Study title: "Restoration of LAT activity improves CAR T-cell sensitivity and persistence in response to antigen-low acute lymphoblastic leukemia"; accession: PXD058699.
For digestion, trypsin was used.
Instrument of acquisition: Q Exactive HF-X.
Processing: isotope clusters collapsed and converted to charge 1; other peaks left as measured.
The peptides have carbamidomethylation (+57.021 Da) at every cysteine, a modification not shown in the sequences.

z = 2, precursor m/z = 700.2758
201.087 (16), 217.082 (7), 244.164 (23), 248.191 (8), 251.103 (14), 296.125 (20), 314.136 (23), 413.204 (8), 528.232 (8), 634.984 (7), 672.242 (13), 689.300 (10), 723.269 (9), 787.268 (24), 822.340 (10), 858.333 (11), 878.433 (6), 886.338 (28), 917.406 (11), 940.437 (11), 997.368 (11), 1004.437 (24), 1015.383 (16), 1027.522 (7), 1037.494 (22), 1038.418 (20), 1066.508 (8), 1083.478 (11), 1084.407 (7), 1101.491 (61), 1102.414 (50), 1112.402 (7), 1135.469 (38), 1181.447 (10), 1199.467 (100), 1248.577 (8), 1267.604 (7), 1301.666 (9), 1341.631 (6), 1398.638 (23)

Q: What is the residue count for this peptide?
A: Residue count: 12.

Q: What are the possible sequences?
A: AEPSEVDM[Oxidation]NS[Phospho]PK [99%]

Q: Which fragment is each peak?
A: b2 = 201.087; internal SE = 217.082; y2 = 244.164; internal EPS-H2O = 296.125; internal EPS = 314.136; internal PSEV = 413.204; internal PSEVD = 528.232; y5 = 672.242; y6-H3PO4 = 689.300; y6-CH4SO = 723.269; y6 = 787.268; y7-CH4SO = 822.340; y7 = 886.338; y8-H3PO4 = 917.406; y8-H2O = 997.368; y9-H3PO4 = 1004.437; y8 = 1015.383; y9-CH4SO = 1038.418; y9-H2O = 1084.407; y10-H3PO4 = 1101.491; y9 = 1102.414; y10-CH4SO = 1135.469; y10-H2O = 1181.447; y10 = 1199.467